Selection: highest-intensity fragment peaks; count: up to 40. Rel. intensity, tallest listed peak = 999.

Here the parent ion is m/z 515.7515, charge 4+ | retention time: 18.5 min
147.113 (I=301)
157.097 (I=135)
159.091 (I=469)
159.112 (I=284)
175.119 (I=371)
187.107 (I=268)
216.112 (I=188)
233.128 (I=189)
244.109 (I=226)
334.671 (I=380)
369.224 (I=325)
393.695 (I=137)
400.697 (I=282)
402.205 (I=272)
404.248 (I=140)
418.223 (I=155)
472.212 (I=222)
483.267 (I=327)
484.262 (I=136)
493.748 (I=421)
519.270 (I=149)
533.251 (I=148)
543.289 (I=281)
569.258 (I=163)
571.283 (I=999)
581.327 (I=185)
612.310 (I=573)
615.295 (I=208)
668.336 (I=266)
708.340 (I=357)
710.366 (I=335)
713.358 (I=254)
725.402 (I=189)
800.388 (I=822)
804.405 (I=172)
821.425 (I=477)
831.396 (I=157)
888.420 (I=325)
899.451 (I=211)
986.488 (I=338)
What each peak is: 147.113 -> y1 +K, 404.248 -> y4 +GTV, 713.358 -> y7 +GHD, 800.388 -> y8 +S, 400.697 -> y8^2, 899.451 -> y9 +V, 986.488 -> y10 +S, 493.748 -> y10^2, 615.295 -> y12^2 +GW, 571.283 -> b5, 668.336 -> b6 +P, 334.671 -> b6^2, 831.396 -> b7 +Y, 888.420 -> b8 +G, 187.107 -> a2, 543.289 -> a5, 216.112 -> internal GW-CO, 244.109 -> internal GW, 472.212 -> internal DRAE, 159.091 -> immonium W
Putative peptide: VDRAEPYGWSVSGHDGTVK
Confidence: very strong
Calculated mass: 2058.9759 Da | Explained intensity: 57% | Cleavages seen: 10 of 18 | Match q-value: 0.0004 | Protein match: M61 glycyl aminopeptidase (CCNA_02622, A0A0H3CCL1) | Location: 94-112 | Residues the ladder does not order: V1-E5, G13-D15, G16-V18
Likely also present: GGAHITGGGLIENPPR, charge 3, m/z 515.94; its peaks: 175.119 -> y1, 369.224 -> y3, 483.267 -> y4, 612.310 -> y5, 708.340 -> b9, 821.425 -> b10

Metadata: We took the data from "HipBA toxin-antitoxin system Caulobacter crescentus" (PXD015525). The origin of the sample is Caulobacter vibrioides NA1000. Digestion of the proteins employed trypsin. Setup: Q Exactive, HCD.